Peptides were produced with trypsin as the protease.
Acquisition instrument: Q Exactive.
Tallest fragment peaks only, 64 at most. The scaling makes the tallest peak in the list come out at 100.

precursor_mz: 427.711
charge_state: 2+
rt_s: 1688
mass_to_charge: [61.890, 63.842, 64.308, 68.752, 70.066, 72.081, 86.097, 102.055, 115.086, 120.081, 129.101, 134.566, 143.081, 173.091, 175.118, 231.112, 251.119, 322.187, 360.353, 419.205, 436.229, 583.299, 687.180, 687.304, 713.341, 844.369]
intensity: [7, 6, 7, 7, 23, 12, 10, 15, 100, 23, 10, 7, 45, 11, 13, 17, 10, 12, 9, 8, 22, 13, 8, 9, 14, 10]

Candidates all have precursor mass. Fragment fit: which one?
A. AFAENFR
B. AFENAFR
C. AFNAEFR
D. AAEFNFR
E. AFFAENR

D - AAEFNFR. Matches (b and y ions) = 3 for A, 2 for B, 2 for C, 5 for D and 1 for E.

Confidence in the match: 99%
Fragment ions:
102.055: imm. E
115.086: a2
120.081: imm. F
143.081: b2
175.118: y1
322.187: y2
436.229: y3
583.299: y4